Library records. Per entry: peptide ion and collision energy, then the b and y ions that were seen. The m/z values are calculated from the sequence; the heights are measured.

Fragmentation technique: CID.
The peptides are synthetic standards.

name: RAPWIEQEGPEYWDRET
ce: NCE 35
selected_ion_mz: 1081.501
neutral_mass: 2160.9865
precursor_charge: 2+
mz_values: [325.198,405.209,511.278,520.236,534.267,548.241,624.362,641.273,647.315,705.302,706.315,728.846,753.404,821.886,826.365,869.379,879.400,881.463,919.405,957.450,998.421,1003.450,1010.505,1021.971,1067.527,1095.474,1152.496,1164.580,1281.538,1293.622,1409.597,1456.686,1538.639,1642.765,1651.724,1757.792,1837.803,1934.856]
intensity_values: [1,48,5,3,1,1,9,1,1,1,6,1,50,1,1,51,2,16,2,51,2,3,100,87,7,8,92,3,6,57,22,16,6,6,5,73,1,15]
label: ["b_3","y_3","b_4","y_4","b_9²⁺","y_8²⁺","b_5","y_10²⁺","b_11²⁺","y_11²⁺","y_5","b_12²⁺","b_6","b_13²⁺","y_13²⁺","y_6","b_14²⁺","b_7","y_14²⁺","b_15²⁺","y_7","y_16²⁺","b_8","b_16²⁺","b_9","y_8","y_9","b_10","y_10","b_11","y_11","b_12","y_12","b_13","y_13","b_14","y_14","y_15"]

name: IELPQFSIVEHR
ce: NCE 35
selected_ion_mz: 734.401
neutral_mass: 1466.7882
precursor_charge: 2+
mz_values: [243.134,312.178,356.218,441.220,444.240,453.271,508.270,540.289,556.796,581.329,613.338,647.346,653.373,677.859,728.398,740.405,815.430,887.473,928.514,1015.532,1027.582,1112.585,1156.625,1225.669,1293.684,1354.711]
intensity_values: [7,8,3,7,1,1,2,12,100,1,63,1,6,2,1,11,1,20,2,5,2,33,2,3,2,1]
label: ["b_2","y_2","b_3","y_3","y_7²⁺","b_4","y_8²⁺","y_4","y_9²⁺","b_5","y_10²⁺","b_11²⁺","y_5","y_11²⁺","b_6","y_6","b_7","y_7","b_8","y_8","b_9","y_9","b_10","y_10","b_11","y_11"]

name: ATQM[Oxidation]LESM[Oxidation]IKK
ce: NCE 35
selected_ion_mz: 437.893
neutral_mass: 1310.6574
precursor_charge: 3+
mz_values: [138.108,147.113,173.092,268.167,275.208,301.151,311.683,376.205,388.292,448.186,506.264,535.327,570.294,583.283,620.817,622.359,690.313,751.402,777.345,864.486,924.380,1011.521,1037.464]
intensity_values: [1,6,9,1,1,1,11,3,3,2,19,3,100,23,16,5,1,1,1,1,1,1,1]
label: ["y_2²⁺","y_1","b_2","y_4²⁺","y_2","b_3","y_5²⁺","y_6²⁺","y_3","b_4","y_8²⁺","y_4","y_9²⁺","b_10²⁺","y_10²⁺","y_5","b_6","y_6","b_7","y_7","b_8","y_8","b_9"]

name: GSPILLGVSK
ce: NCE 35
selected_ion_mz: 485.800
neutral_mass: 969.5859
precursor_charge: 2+
mz_values: [145.061,147.113,234.145,242.114,252.163,308.705,333.213,355.198,365.247,390.235,413.773,457.289,468.282,503.319,581.366,616.403,638.387,729.487,737.456,824.488,826.540]
intensity_values: [1,1,2,1,1,1,2,2,1,8,100,1,6,5,8,4,2,2,3,1,4]
label: ["b_2","y_1","y_2","b_3","y_5²⁺","y_6²⁺","y_3","b_4","y_7²⁺","y_4","y_8²⁺","y_9²⁺","b_5","y_5","b_6","y_6","b_7","y_7","b_8","b_9","y_8"]

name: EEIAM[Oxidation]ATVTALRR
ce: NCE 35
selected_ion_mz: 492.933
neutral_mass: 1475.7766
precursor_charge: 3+
mz_values: [166.114,175.119,258.174,259.092,308.698,331.220,372.177,408.756,444.275,444.304,515.341,590.249,609.853,616.389,661.286,674.374,715.457,762.334,816.505,861.402]
intensity_values: [1,1,1,2,2,1,1,16,100,100,1,1,52,1,1,1,1,1,1,1]
label: ["y_2²⁺","y_1","y_4²⁺","b_2","y_5²⁺","y_2","b_3","y_7²⁺","y_8²⁺","y_3","y_4","b_5","y_11²⁺","y_5","b_6","y_12²⁺","y_6","b_7","y_7","b_8"]

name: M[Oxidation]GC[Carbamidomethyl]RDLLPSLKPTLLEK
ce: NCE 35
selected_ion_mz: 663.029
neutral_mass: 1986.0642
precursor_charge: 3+
mz_values: [195.123,205.064,261.102,276.155,302.189,318.615,350.716,365.095,375.157,389.239,414.763,431.699,471.305,480.225,502.324,514.821,521.196,563.348,580.284,603.371,619.890,636.223,644.331,676.432,692.857,700.424,743.381,749.307,828.519,856.465,862.391,892.011,920.987,941.603,959.444,1028.635,1046.476,1125.688,1159.560,1238.772,1287.655,1351.856,1466.883,1485.755]
intensity_values: [1,1,1,3,1,1,1,1,4,3,4,8,3,2,3,6,2,62,2,3,6,38,6,8,2,67,1,23,16,4,100,1,9,7,1,9,6,29,17,1,1,1,1,1]
label: ["y_3²⁺","b_2","b_4²⁺","y_2","y_5²⁺","b_5²⁺","y_6²⁺","b_3","b_6²⁺","y_3","y_7²⁺","b_7²⁺","y_8²⁺","b_8²⁺","y_4","y_9²⁺","b_4","y_10²⁺","b_10²⁺","y_5","y_11²⁺","b_5","b_11²⁺","y_12²⁺","b_12²⁺","y_6","b_13²⁺","b_6","y_7","b_15²⁺","b_7","y_15²⁺","b_16²⁺","y_8","b_8","y_9","b_9","y_10","b_10","y_11","b_11","y_12","y_13","b_13"]

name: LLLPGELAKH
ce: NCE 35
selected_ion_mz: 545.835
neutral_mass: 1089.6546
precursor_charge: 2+
mz_values: [156.077,227.175,284.172,299.171,327.682,340.259,355.209,376.208,432.751,437.312,468.293,468.300,489.293,494.334,597.336,623.376,654.357,736.460,751.410,807.497,864.494,935.592,977.578]
intensity_values: [4,39,2,1,1,13,1,22,60,1,4,4,6,1,4,2,4,2,100,3,15,9,1]
label: ["y_1","b_2","y_2","y_5²⁺","y_6²⁺","b_3","y_3","y_7²⁺","y_8²⁺","b_4","y_4","b_9²⁺","y_9²⁺","b_5","y_5","b_6","y_6","b_7","y_7","b_8","y_8","b_9","y_9"]

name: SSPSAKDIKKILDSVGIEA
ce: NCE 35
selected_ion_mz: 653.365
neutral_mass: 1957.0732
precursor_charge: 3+
mz_values: [219.098,272.124,279.648,332.182,337.161,359.156,389.203,393.703,430.193,488.271,522.800,558.288,575.304,578.340,643.390,673.315,690.330,692.396,735.912,785.446,786.399,800.469,803.415,813.957,870.499,892.512,914.494,916.499,935.020,936.028,1042.589,1044.594,1155.673,1268.757,1285.773,1383.784,1400.800]
intensity_values: [3,1,1,1,1,2,2,1,2,35,18,3,7,11,10,9,3,10,3,20,9,2,5,16,100,14,2,1,9,16,1,1,1,1,1,1,1]
label: ["y_2","b_3","b_6²⁺","y_3","b_7²⁺","b_4","y_4","b_8²⁺","b_5","y_5","y_10²⁺","b_6","y_6","b_11²⁺","y_12²⁺","b_7","y_7","b_13²⁺","b_14²⁺","b_15²⁺","b_8","y_15²⁺","y_8","b_16²⁺","b_17²⁺","y_17²⁺","b_9","y_9","b_18²⁺","y_18²⁺","b_10","y_10","b_11","b_12","y_12","b_13","y_13"]

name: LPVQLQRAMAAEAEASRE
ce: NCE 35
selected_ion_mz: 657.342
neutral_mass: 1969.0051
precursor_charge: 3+
mz_values: [196.100,211.144,296.140,304.162,310.213,391.194,396.180,418.261,431.699,438.271,453.780,462.231,467.217,519.300,551.355,554.818,568.256,590.337,591.273,646.307,662.310,679.414,690.377,710.336,754.898,766.878,790.417,791.353,830.907,833.933,835.515,862.390,880.441,906.552,911.983,928.968,933.427,1037.592,1064.468,1108.630,1135.505,1179.667,1291.606,1308.709,1379.746]
intensity_values: [1,3,1,7,4,13,2,4,3,8,10,29,2,13,6,17,8,17,51,14,15,3,24,24,10,42,16,31,60,13,7,26,59,6,100,28,19,10,4,6,2,3,1,1,1]
label: ["y_3²⁺","b_2","y_5²⁺","y_2","b_3","y_3","y_7²⁺","b_7²⁺","y_8²⁺","b_4","b_8²⁺","y_4","y_9²⁺","b_9²⁺","b_5","b_10²⁺","y_11²⁺","b_11²⁺","y_5","y_12²⁺","y_6","b_6","b_13²⁺","y_13²⁺","b_14²⁺","y_14²⁺","b_15²⁺","y_7","y_15²⁺","b_16²⁺","b_7","y_8","y_16²⁺","b_8","b_17²⁺","y_17²⁺","y_9","b_9","y_10","b_10","y_11","b_11","y_12","b_12","b_13"]

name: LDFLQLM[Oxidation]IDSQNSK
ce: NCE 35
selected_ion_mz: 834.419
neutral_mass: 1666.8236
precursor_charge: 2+
mz_values: [348.188,376.187,476.246,489.271,526.258,563.278,590.287,617.329,646.829,678.305,720.364,730.413,777.877,791.389,877.449,938.425,990.533,1051.509,1105.560,1179.567,1192.592,1292.651,1320.650,1434.693,1439.720,1521.725,1554.747]
intensity_values: [13,27,9,16,1,52,8,36,21,82,49,37,2,58,39,82,46,100,39,65,9,12,12,10,1,9,1]
label: ["y_3","b_3","y_4","b_4","y_9²⁺","y_5","y_10²⁺","b_5","y_11²⁺","y_6","y_12²⁺","b_6","y_13²⁺","y_7","b_7","y_8","b_8","y_9","b_9","y_10","b_10","y_11","b_11","b_12","y_12","b_13","y_13"]